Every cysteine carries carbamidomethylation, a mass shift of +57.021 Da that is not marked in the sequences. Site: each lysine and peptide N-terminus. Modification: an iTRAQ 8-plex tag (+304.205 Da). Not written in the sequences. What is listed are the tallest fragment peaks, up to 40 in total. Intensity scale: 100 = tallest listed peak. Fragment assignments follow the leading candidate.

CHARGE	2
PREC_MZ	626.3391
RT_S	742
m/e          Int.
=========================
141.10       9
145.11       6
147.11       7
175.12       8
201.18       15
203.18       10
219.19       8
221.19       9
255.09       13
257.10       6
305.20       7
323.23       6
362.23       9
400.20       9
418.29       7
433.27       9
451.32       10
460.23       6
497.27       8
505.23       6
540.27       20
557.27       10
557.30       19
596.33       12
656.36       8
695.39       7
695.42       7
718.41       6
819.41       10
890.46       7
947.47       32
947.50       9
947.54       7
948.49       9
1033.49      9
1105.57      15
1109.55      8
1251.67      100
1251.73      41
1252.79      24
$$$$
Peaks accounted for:
* 596.33 = b3
* 819.41 = y7
* 433.27 = b2
* 362.23 = b1
* 175.12 = y1
* 656.36 = y6
* 695.39 = b4
* 890.46 = y8
* 460.23 = y4
Candidate peptides:
1. GAYVPPGMR | 90%
Explained intensity: 14%; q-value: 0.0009; Residues whose order the peaks leave open: P6-M8

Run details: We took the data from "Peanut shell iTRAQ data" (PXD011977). The sample was prepared from Arachis hypogaea. Sample conditions: run type: fraction series; material: shell; extract: high-pH reversed-phase peptide fraction; itraq channels: mixed treatment conditions. Protease: trypsin. The experiment used TripleTOF 5600 as its mass spectrometer.